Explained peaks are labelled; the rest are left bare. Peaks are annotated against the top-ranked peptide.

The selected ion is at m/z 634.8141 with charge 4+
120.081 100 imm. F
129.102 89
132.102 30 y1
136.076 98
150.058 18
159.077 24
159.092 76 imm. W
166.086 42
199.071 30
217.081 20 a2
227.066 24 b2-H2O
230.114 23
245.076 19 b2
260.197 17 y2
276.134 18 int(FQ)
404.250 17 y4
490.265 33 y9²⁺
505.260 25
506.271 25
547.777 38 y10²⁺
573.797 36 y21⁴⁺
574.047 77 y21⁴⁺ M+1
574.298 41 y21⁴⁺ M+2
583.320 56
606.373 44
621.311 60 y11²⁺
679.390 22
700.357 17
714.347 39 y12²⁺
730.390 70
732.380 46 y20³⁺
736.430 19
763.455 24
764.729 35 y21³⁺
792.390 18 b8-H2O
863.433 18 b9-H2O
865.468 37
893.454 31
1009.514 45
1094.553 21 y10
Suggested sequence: EDPPTAKAAVEWFDGKDFQGSKL
Posterior probability: 90%
Molecular formula: C115H170N28O37
Theoretical neutral mass: 2535.2282 Da
Precursor mass error: -0.3 ppm
Explained intensity: 51%
Bond coverage: 9 of 22
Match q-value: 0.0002
Protein's organism: Homo sapiens
Measured neutral mass: 2535.227 Da
Order not shown by the fragments: E1-D2, P4-E11, G15-Q19, G20-S21

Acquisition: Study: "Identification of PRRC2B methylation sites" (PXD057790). The specimen is from Homo sapiens. Anti-HA immunoprecipitation from HEK 293T cells; S-trap digestion with chymotrypsin, reduction and alkylation, Oasis HLB cleanup; nanoAcquity nanoLC on Q Exactive Plus, DDA Top10; Proteome Discoverer search for arginine methylation. Cleaved with chymotrypsin. Ions fragmented via HCD.